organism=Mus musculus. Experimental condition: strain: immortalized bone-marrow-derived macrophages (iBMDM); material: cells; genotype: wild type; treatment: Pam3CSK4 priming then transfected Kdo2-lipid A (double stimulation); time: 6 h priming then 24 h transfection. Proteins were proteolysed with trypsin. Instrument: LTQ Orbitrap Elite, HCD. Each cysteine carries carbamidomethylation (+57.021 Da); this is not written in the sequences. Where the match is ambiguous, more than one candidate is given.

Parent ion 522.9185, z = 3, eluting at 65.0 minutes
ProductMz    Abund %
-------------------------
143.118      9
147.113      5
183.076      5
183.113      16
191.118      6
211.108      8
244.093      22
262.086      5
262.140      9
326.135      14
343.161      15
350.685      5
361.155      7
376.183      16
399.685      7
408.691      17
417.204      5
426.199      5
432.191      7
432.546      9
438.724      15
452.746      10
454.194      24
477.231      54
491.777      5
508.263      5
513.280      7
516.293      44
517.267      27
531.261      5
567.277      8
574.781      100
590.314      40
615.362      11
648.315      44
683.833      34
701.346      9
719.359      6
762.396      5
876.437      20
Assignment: EAAFDETERELTR (confident, 99%)
Molecular formula: C65H103N19O26 | Mass error: +1.0 ppm | Share of listed intensity explained: 36% | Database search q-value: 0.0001 | Protein: Antiviral innate immune response receptor RIG-I (Rigi, Q6Q899)
Labelled peaks: 183.076 [b2-H2O] | 432.546 [y10+++] | 452.746 [y7++] | 508.263 [y8-H2O++] | 517.267 [y8++] | 574.781 [y9++] | 648.315 [y10++] | 683.833 [y11++] | 719.359 [y12++]